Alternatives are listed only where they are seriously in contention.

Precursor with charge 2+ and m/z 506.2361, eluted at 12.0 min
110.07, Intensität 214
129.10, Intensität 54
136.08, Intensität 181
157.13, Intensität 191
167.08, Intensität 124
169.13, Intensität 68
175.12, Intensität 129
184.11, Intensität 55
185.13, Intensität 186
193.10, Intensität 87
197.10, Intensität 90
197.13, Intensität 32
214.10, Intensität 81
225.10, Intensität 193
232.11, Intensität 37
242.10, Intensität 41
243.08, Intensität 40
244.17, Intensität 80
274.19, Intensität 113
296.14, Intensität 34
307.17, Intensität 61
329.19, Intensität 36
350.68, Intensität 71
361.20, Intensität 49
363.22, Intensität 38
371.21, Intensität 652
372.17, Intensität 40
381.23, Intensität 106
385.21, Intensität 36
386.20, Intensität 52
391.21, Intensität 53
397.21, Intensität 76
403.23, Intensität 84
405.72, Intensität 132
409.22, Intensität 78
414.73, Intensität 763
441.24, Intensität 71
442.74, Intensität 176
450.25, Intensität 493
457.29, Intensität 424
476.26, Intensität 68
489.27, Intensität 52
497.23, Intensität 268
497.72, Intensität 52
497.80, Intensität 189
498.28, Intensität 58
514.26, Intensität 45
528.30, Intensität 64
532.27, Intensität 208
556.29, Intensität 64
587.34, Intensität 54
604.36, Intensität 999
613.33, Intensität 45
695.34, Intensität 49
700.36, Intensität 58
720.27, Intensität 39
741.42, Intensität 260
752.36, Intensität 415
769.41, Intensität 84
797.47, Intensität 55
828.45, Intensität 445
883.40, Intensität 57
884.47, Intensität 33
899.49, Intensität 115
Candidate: QMGYEEVR
Confidence: 0.99
Modified residues: none; Chemical formula: C42H66N12O15S; Calculated monoisotopic mass: 1010.4491 Da; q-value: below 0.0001; Protein's organism: Acididesulfobacillus acetoxydans
Peak assignments: 136.08 imm(Y); 175.12 y1; 232.11 a2; 242.10 b2-18; 243.08 b2-17; 274.19 y2; 403.23 y3; 497.23 parent-18(2+); 497.72 parent-17(2+); 514.26 y4-18; 532.27 y4; 695.34 y5; 720.27 b6-18; 752.36 y6; 883.40 y7

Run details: The specimen is from Acididesulfobacillus acetoxydans. The sample was digested using trypsin. Data were collected with HCD fragmentation on Orbitrap Exploris 480.